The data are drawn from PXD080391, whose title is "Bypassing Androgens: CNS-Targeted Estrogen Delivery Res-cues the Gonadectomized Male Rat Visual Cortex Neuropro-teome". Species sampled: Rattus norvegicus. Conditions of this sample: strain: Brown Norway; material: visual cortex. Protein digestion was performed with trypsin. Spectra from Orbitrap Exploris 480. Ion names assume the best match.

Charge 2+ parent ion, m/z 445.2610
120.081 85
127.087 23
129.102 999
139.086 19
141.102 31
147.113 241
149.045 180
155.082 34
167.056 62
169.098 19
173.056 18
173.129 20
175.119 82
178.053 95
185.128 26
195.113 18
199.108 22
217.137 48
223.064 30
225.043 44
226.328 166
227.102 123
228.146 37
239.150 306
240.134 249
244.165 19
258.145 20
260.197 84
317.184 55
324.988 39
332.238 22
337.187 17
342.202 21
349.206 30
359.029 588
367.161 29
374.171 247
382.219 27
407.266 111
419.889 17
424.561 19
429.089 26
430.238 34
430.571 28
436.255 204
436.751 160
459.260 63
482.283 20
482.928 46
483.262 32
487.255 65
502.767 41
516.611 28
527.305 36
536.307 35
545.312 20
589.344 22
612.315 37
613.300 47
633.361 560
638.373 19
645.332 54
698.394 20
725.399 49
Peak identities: 120.081 is immonium F, 129.102 is y1-H2O, 147.113 is y1, 239.150 is b2-H2O, 240.134 is b2-NH3, 260.197 is y2, 317.184 is y5^2, 337.187 is b3-NH3, 374.171 is int(PEF), 407.266 is y3, 436.255 is parent-H2O^2, 436.751 is parent-NH3^2, 487.255 is int(PEFL), 536.307 is y4, 612.315 is b5-H2O, 613.300 is b5-NH3, 633.361 is y5, 725.399 is b6-H2O
Candidate: QKPEFLK
Match confidence: 99%
Mods: none | Chemical formula: C42H68N10O11 | Calculated mass: 888.5069 Da | Precursor error: +0.6 ppm | Matched intensity: 60% | Bonds covered: 5 of 6 | Residues whose order the peaks leave open: Q1-K2